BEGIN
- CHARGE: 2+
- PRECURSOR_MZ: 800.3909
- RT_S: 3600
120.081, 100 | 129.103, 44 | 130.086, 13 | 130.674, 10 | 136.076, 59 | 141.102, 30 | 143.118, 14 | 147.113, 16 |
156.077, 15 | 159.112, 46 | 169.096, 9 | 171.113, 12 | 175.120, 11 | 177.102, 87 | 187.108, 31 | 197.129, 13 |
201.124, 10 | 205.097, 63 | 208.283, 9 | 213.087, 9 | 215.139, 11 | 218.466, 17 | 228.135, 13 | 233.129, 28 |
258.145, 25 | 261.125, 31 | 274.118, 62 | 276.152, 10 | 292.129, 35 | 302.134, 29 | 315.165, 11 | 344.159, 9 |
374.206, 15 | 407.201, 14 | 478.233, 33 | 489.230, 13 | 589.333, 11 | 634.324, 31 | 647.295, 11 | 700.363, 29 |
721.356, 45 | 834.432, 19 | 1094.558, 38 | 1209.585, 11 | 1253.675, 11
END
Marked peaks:
147.113,y1 +K
276.152,y2 +E
407.201,y3 +M
478.233,y4 +A
634.324,y6 +GV
721.356,y7 +S
834.432,y8 +L
1094.558,y10 +PY
1209.585,y11 +D
205.097,b2 +GF
292.129,b3 +S
129.103,y1-H2O
130.086,y1-NH3
258.145,y2-H2O
274.118,b3-H2O
177.102,a2
143.118,int(VA-CO)
159.112,int(SV-CO)
169.096,int(SV-H2O)
171.113,int(VA)
187.108,int(SV)
201.124,int(LS)
213.087,int(DP)
228.135,int(GVA)
233.129,int(PY-CO)
261.125,int(PY)
302.134,int(SVD)
315.165,int(SGVA)
374.206,int(PYL)
120.081,F immonium
136.076,Y immonium
Match: GFSVDPYLSGVAMEK (confident)
PTMs: none
Formula: C72H110N16O23S
Monoisotopic mass: 1598.7650 Da
Intensity explained: 83%
Bond coverage: 11 of 14
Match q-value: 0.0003
Precursor neutral mass: 1598.767 Da

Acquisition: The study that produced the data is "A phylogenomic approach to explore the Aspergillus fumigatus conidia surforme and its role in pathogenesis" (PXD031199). Trypsin shaving of the conidial surface of four Aspergillus species (A. fumigatus, A. fischeri, A. oerlinghausenensis, A. lentulus) in resting and swollen (4 h germinated) conidia. The aim is to find surface proteins unique to A. fumigatus. Three biological replicates per species. Sample details: material: conidial surface peptides (trypsin shaving); medium: potato dextrose agar. Digestion of the proteins employed trypsin. Acquisition was done on Q Exactive HF.